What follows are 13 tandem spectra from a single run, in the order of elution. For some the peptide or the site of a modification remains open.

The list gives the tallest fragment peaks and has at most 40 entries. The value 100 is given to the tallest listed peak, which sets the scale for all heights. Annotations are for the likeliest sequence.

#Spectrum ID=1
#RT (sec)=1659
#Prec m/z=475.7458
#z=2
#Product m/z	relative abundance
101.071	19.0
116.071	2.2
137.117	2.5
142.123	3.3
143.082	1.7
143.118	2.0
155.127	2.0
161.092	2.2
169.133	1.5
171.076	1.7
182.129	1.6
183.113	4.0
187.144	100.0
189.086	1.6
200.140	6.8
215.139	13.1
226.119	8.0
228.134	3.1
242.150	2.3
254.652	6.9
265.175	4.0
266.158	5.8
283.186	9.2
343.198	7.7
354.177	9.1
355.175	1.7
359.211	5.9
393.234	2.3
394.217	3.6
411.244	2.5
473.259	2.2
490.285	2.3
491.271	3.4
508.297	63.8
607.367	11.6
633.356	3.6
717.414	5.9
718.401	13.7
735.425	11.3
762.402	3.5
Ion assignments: -
ID: not identified

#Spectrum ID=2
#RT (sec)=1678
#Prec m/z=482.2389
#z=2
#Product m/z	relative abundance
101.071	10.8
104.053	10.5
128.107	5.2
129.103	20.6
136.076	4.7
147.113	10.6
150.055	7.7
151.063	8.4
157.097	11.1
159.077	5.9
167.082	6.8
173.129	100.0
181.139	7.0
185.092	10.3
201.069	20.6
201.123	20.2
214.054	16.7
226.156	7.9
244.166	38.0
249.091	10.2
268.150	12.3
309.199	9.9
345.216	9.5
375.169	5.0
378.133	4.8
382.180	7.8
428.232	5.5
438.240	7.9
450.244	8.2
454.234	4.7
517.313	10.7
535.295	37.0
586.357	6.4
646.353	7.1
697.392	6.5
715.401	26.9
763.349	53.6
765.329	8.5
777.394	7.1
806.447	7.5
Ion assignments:
181.14: y(1) +R[+6.0201]
309.20: y(3) +GA
438.24: y(4) +E
535.30: y(5) +P
268.15: y(5)^2
763.35: y(6) +C[+125.0477]
382.18: y(6)^2
201.12: b(2) +TV
765.33: b(7)-H2O
173.13: a(2)
ID: TVC[+125.0477]PEGAR[+6.0201] (moderate)

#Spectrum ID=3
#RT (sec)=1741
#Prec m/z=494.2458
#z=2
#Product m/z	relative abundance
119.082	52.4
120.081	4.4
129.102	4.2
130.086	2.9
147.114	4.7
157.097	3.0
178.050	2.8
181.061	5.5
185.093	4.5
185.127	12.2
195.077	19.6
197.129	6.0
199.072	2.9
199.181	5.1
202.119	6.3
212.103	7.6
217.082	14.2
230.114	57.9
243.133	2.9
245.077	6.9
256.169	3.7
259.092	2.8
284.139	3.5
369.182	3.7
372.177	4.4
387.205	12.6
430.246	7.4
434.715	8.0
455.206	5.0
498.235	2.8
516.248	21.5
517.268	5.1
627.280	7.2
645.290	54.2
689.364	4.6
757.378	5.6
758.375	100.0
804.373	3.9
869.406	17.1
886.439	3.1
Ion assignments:
185.13: y(1) +R[+10.0083]
387.21: y(3) +MA
516.25: y(4) +E
645.29: y(5) +E
758.38: y(6) +I
886.44: y(7) +Q
230.11: b(2) +TQ
498.24: y(4)-H2O
627.28: y(5)-H2O
869.41: y(7)-NH3
434.72: y(7)-H2O^2
212.10: b(2)-H2O
202.12: a(2)
243.13: int IE
259.09: int EE
372.18: int IEE
ID: TQIEEMAR[+10.0083] (very strong)
Protein's organism: Homo sapiens

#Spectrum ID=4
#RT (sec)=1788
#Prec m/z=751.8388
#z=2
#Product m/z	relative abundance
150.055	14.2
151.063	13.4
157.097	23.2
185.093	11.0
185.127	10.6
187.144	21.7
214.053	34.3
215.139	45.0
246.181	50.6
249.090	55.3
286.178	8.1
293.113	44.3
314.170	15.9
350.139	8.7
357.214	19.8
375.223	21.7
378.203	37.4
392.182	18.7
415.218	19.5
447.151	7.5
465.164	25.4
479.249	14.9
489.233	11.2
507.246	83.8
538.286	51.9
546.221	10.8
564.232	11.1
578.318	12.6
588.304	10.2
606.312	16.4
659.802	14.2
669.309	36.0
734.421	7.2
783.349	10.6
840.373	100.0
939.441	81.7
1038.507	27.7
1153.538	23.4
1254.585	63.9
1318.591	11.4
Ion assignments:
185.13: y(1) +R[+10.0083]
314.17: y(2) +E
669.31: y(5) +PEE
783.35: y(6) +N
392.18: y(6)^2
840.37: y(7) +G
939.44: y(8) +V
1038.51: y(9) +V
1153.54: y(10) +D
1254.59: y(11) +T
249.09: b(2) +TM[+15.9949]
350.14: b(3) +T
465.16: b(4) +D
564.23: b(5) +V
185.09: b(2)-CH4SO
447.15: b(4)-H2O
546.22: b(5)-H2O
157.10: int VG
415.22: int TDVV
ID: TM[+15.9949]TDVVGNPEEER[+10.0083] (very strong)
Protein's organism: Homo sapiens

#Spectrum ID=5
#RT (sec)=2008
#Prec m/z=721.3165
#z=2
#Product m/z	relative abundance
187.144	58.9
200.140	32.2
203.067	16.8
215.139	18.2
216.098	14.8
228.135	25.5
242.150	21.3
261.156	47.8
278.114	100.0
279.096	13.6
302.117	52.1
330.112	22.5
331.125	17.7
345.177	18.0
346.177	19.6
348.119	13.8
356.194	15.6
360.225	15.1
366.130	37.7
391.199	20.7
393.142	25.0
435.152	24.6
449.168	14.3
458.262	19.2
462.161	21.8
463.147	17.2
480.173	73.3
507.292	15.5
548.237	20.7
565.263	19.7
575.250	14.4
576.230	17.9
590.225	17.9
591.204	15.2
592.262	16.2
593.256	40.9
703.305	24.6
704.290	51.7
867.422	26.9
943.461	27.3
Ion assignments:
261.16: y(2) +NK
360.23: y(3) +V
507.29: y(4) +F
330.11: b(2) +TC[+125.0477]
302.12: a(2)
ID: TC[+125.0477]NTM[+15.9949]NQFVNK via the M+1 peak (weak)

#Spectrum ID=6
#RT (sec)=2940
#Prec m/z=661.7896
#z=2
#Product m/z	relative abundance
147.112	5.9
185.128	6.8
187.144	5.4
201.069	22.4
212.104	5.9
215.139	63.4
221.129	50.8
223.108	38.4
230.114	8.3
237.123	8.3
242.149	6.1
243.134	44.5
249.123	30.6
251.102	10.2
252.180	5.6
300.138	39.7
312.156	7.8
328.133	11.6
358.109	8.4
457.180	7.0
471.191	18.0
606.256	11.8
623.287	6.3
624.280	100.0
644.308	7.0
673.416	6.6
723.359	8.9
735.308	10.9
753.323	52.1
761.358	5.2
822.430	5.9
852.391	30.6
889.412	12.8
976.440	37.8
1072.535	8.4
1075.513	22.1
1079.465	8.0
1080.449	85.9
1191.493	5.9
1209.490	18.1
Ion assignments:
185.13: y(1) +R[+10.0083]
624.28: y(4) +PNC[+125.0477]
753.32: y(5) +E
852.39: y(6) +V
1080.45: y(7) +C[+125.0477]
1209.49: y(8) +E
243.13: b(2) +LE
471.19: b(3) +C[+125.0477]
735.31: y(5)-H2O
215.14: a(2)
212.10: int PN
300.14: int C[+125.0477]V-CO
328.13: int C[+125.0477]V
358.11: int EC[+125.0477]
ID: LEC[+125.0477]VEPNC[+125.0477]R[+10.0083] (strong)

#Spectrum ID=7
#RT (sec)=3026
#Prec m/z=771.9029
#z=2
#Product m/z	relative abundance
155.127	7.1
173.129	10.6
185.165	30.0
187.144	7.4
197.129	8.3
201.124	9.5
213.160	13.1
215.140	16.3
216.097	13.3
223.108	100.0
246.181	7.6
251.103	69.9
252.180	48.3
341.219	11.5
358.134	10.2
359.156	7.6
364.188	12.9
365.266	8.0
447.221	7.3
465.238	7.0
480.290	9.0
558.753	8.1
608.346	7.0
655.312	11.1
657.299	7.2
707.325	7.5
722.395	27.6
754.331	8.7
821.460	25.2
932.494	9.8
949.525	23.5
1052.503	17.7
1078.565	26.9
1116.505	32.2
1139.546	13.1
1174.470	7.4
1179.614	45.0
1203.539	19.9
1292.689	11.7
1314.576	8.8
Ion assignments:
155.13: y(1) +K[+8.0142]
252.18: y(2) +P
365.27: y(3) +L
480.29: y(4) +D
608.35: y(5) +Q
722.40: y(6) +N
821.46: y(7) +V
949.53: y(8) +Q
1078.57: y(9) +E
1179.61: y(10) +T
1292.69: y(11) +L
251.10: b(2) +SY
364.19: b(3) +L
465.24: b(4) +T
932.49: y(8)-NH3
447.22: b(4)-H2O
223.11: a(2)
187.14: int LT-CO
197.13: int LT-H2O
215.14: int LT
358.13: int NQD
359.16: int TEQ
ID: SYLTEQVNQDLPK[+8.0142] (very strong)
Protein's organism: Homo sapiens

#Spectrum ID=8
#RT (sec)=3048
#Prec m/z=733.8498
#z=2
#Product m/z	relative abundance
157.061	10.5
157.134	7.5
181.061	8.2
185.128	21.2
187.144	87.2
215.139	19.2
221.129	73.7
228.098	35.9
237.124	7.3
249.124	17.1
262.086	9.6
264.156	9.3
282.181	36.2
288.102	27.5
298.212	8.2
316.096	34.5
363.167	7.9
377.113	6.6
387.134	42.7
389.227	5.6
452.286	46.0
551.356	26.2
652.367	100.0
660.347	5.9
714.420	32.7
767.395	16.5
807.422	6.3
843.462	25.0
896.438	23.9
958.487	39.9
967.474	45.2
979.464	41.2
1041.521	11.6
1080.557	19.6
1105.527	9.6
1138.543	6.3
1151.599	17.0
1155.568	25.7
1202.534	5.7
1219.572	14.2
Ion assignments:
185.13: y(1) +R[+10.0083]
298.21: y(2) +L
652.37: y(5) +PQE
767.40: y(6) +D
896.44: y(7) +E
967.47: y(8) +A
1080.56: y(9) +L
1151.60: y(10) +A
316.10: b(2) +SC[+125.0477]
387.13: b(3) +A
288.10: a(2)
ID: SC[+125.0477]ALAEDPQELR[+10.0083] (strong)
Protein's organism: Homo sapiens

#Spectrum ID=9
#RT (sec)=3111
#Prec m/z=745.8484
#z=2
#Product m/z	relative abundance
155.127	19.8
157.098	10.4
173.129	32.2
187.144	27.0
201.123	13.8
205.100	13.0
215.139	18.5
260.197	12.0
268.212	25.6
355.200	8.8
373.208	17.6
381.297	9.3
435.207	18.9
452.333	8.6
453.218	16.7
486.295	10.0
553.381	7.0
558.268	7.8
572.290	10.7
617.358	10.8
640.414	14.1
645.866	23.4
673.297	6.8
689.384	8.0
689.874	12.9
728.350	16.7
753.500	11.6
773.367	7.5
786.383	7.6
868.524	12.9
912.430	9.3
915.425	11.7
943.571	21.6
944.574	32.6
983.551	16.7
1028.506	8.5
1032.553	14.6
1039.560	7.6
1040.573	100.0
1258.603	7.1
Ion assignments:
558.27: y(4)
673.30: y(5) +D
786.38: y(6) +I
915.43: y(7) +E
1028.51: y(8) +L
1258.60: y(10) +TE
205.10: a(2)
ID: TMTELEIDMNQR[+10.0083] (strong)
Protein's organism: Homo sapiens

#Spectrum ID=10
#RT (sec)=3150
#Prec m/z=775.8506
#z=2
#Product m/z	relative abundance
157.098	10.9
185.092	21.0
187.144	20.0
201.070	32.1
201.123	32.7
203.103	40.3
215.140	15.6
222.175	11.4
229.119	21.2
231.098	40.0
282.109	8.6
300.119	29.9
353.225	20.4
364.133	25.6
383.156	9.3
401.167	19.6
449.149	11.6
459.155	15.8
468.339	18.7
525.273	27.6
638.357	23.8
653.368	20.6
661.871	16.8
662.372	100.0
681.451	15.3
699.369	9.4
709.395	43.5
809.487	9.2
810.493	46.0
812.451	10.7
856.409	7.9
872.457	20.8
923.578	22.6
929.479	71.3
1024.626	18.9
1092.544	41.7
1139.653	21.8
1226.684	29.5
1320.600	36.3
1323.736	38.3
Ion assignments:
353.23: y(3) +ATR[+6.0201]
525.27: y(5) +GD
638.36: y(6) +L
709.40: y(7) +A
872.46: y(8) +Y
929.48: y(9) +G
1092.54: y(10) +Y
1320.60: y(11) +C[+125.0477]
231.10: b(2) +TE
459.16: b(3) +C[+125.0477]
203.10: a(2)
449.15: int C[+125.0477]YG
ID: TEC[+125.0477]YGYALGDATR[+6.0201] (strong)
Protein's organism: Homo sapiens

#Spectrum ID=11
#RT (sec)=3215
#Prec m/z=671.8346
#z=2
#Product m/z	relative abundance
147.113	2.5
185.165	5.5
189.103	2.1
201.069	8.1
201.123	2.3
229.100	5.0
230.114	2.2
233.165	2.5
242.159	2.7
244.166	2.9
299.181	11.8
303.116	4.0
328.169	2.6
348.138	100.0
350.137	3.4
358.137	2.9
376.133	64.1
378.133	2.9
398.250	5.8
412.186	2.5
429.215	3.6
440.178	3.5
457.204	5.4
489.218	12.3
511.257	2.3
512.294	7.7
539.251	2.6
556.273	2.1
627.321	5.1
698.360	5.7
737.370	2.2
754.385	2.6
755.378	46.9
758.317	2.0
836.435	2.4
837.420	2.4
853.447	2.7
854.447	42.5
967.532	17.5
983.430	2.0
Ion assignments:
242.16: y(2) +SK[+8.0142]
299.18: y(3) +G
398.25: y(4) +V
512.29: y(5) +N
627.32: y(6) +D
698.36: y(7) +A
755.38: y(8) +G
854.45: y(9) +V
967.53: y(10) +I
376.13: b(2) +C[+125.0477]F
489.22: b(3) +I
737.37: y(8)-H2O
836.44: y(9)-H2O
837.42: y(9)-NH3
201.07: a(1)
348.14: a(2)
358.14: int GADN
ID: C[+125.0477]FIVGADNVGSK[+8.0142] (strong)

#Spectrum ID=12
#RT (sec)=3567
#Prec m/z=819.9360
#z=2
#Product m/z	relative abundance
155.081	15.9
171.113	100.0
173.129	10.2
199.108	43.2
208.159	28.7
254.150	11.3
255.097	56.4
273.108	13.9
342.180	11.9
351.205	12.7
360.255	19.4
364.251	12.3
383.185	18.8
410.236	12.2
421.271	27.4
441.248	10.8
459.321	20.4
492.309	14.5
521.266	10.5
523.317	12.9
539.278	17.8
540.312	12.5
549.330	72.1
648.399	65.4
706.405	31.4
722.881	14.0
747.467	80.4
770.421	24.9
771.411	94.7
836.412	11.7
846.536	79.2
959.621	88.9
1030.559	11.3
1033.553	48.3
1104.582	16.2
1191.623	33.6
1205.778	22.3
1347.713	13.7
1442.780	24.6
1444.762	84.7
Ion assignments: -
ID: not identified

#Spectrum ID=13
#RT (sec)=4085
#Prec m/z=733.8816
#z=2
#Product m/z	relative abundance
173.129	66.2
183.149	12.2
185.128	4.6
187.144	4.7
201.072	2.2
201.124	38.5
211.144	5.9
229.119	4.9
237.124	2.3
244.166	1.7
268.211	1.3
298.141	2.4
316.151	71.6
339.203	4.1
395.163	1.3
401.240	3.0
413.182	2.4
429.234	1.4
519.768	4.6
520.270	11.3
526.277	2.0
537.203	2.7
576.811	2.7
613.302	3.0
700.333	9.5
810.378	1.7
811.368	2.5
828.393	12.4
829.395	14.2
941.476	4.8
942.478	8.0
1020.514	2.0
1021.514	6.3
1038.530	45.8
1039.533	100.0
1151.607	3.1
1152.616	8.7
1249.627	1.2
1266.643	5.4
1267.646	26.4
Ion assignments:
185.13: y(1) +R[+10.0083]
413.18: y(2) +C[+125.0477]
613.30: y(4) +SL
700.33: y(5) +S
828.39: y(6) +Q
1038.53: y(8) +PI
519.77: y(8)^2
1151.61: y(9) +L
1266.64: y(10) +D
201.12: b(2) +SI
316.15: b(3) +D
429.23: b(4) +L
810.38: y(6)-H2O
811.37: y(6)-NH3
1020.51: y(8)-H2O
1249.63: y(10)-NH3
298.14: b(3)-H2O
173.13: a(2)
401.24: a(4)
183.15: int LP-CO
211.14: int LP
229.12: int ID
339.20: int PIQ
ID: SIDLPIQSSLC[+125.0477]R[+10.0083] (strong)
Protein's organism: Homo sapiens

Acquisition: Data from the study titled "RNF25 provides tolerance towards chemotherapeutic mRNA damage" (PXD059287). The analysed material came from Homo sapiens. Experimental condition: strain: HAP1; material: cells; dose: 5 µM; time: 4 hours; extract: diGly (ubiquitin remnant) peptide enrichment. The protease here was trypsin. Fragmentation by HCD; spectra measured on Q Exactive Plus.